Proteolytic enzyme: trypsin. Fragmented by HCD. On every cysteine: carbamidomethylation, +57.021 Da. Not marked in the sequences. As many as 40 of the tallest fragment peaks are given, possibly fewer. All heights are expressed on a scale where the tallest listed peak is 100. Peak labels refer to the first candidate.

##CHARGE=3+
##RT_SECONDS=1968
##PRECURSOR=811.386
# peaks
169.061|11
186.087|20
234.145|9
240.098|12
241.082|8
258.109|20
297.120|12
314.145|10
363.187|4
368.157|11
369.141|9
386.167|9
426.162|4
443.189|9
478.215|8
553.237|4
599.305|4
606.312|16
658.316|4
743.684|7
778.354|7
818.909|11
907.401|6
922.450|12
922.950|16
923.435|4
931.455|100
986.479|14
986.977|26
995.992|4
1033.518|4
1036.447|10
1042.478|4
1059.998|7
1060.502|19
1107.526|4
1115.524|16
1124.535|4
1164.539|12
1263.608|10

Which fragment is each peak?
169.061  b(2)-NH3+
186.087  b(2)+
234.145  y(2)+
240.098  internal QE-H2O
258.109  internal QE
297.120  b(3)-NH3+
314.145  b(3)+
363.187  y(3)+
368.157  internal QQE-H2O
386.167  internal QQE
426.162  b(4)-NH3+
443.189  b(4)+
478.215  y(4)+
553.237  b(5)-H2O+
599.305  internal PEGTTL
606.312  y(5)+
778.354  y(7)+
907.401  y(8)+
922.450  y(17)-H2O++
922.950  y(17)-NH3++
931.455  y(17)++
986.479  y(18)-H2O++
986.977  y(18)-NH3++
1036.447  y(9)+
1059.998  y(19)++
1115.524  y(20)-NH3++
1164.539  y(10)+
1263.608  y(11)+

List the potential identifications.
GQQEQPEGTTLVKEEGDKDESK
Confidence: firm